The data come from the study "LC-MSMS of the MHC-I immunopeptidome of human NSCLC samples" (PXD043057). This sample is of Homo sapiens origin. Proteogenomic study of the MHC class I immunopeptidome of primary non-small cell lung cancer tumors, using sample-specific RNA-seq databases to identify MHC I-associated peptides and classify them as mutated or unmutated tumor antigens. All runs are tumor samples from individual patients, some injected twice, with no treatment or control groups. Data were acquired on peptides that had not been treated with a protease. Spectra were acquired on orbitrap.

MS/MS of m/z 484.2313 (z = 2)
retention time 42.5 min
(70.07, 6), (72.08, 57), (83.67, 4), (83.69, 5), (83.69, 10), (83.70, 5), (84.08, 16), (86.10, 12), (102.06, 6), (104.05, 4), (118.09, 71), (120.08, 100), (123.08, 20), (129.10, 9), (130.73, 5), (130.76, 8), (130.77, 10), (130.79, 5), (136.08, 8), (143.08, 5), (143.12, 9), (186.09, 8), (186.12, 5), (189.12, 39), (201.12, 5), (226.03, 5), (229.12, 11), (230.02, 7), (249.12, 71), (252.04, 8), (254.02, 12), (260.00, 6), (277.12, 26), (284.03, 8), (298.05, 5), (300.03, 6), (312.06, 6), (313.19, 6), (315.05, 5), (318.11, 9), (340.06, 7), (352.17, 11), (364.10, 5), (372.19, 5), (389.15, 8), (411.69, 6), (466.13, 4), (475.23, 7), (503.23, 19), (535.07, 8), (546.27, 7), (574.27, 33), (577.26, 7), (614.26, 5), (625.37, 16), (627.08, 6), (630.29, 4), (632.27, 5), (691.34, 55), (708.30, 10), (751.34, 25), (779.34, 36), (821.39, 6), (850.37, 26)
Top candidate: FEGKDMAAV (confident, 99%)
Theoretical neutral mass: 966.4481 Da; Matched intensity: 61%; From protein: Transgelin (TAGLN, Q01995); Taxon: Homo sapiens; Neutral mass: 966.448 Da; Order not fixed by the main ion series: F1-E2, G3-D5
Annotation: y1+ at 118.09; y2+ at 189.12; y7+ at 691.34; b2+ at 277.12; b5+ at 577.26; b6+ at 708.30; b7+ at 779.34; b8+ at 850.37; a2+ at 249.12; a7+ at 751.34; internal AA at 143.08; internal GK at 186.12; internal DMA at 318.11; internal DMAA at 389.15; immonium V at 72.08; immonium K-NH3 at 84.08; immonium E at 102.06; immonium M at 104.05; immonium F at 120.08